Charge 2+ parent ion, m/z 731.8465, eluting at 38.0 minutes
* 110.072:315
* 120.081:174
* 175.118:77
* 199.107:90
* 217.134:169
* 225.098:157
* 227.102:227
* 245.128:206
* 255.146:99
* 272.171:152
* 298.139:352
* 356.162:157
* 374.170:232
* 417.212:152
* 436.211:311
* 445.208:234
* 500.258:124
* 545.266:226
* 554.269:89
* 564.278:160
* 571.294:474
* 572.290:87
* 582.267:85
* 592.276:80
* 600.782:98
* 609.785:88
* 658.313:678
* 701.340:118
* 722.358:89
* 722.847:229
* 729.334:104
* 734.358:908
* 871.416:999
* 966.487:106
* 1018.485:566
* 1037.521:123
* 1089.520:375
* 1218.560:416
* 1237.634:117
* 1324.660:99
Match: FPEAFHYANNPR
Assignment confidence: very high, 99%
Matched intensity: 92% | Protein: Ectonucleotide pyrophosphatase/phosphodiesterase family member 7 (ENPP7, Q6UWV6) | Residues: 315-326 | Species: Homo sapiens | Neutral mass: 1461.678 Da | Order not shown by the fragments: none
Peak labels: y1 (175.118), y2 (272.171), y4 (500.258), y5 (571.294), y6 (734.358), y7 (871.416), y7^2 (436.211), y8 (1018.485), y9 (1089.520), y9^2 (545.266), y10 (1218.560), y10^2 (609.785), y11^2 (658.313), b2 (245.128), b3 (374.170), b4 (445.208), b5 (592.276), b6 (729.334), y2-17 (255.146), y5-17 (554.269), y10-18^2 (600.782), b3-18 (356.162), a2 (217.134), a4 (417.212), a5 (564.278), a6 (701.340), parent-18^2 (722.847), internal PE-28 (199.107), internal PE (227.102), internal PEA (298.139), internal PEAFH (582.267), H immonium (110.072), F immonium (120.081)

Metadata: Organism(s): Homo sapiens. Acquired with HCD fragmentation.